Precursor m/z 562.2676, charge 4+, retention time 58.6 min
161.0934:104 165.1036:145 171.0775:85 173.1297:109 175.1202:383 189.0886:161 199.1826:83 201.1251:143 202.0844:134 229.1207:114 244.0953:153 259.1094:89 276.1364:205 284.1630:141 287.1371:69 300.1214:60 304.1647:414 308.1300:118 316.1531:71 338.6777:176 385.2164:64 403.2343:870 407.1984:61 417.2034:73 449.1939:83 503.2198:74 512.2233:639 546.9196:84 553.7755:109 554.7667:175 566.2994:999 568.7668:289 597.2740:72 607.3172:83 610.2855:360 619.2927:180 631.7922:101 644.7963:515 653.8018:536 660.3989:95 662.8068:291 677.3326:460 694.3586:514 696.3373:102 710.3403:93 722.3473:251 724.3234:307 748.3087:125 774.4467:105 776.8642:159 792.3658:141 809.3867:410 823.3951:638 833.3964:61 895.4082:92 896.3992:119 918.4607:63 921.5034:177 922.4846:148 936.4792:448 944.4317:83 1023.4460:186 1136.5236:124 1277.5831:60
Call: FQSSHHPSDITSLDQYVER
Estimated probability: 0.99
Elemental formula: C97H144N28O34
Calculated mass: 2245.0400 Da
Precursor error: +0.6 ppm
Share of listed intensity explained: 67%
Measured neutral mass: 2245.041 Da
Residues whose order the peaks leave open: F1-Q2, S3-H6, P7-D9
Peak identities: y1 175.1202 | y2 304.1647 | y3 403.2343 | y4 566.2994 | y5 694.3586 | y6 809.3867 | b2 276.1364 | b6 724.3234 | b9 1023.4460 | b9++ 512.2233 | b10 1136.5236 | b10++ 568.7668 | b11++ 619.2927 | b12++ 662.8068 | b14++ 776.8642 | y2-NH3 287.1371 | y5-NH3 677.3326 | y5-H2O++ 338.6777 | y6-NH3 792.3658 | b2-NH3 259.1094 | b9-H2O++ 503.2198 | b11-H2O++ 610.2855 | b12-H2O++ 653.8018 | b13-H2O++ 710.3403 | internal TS-CO 161.0934 | internal TS-H2O 171.0775 | internal SL-CO 173.1297 | internal TS 189.0886 | internal SL 201.1251 | internal DI 229.1207 | internal DQ 244.0953 | internal PSD 300.1214 | internal SDI 316.1531 | internal SDIT 417.2034 | internal SSHH 449.1939

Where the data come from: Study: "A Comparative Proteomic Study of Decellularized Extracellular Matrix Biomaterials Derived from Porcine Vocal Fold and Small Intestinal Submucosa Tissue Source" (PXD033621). Species: Sus scrofa. Recorded for this sample: material: small intestinal submucosa; treatment: decellularized (commercial). Protein digestion was performed with trypsin. The experiment used Orbitrap Fusion as its mass spectrometer.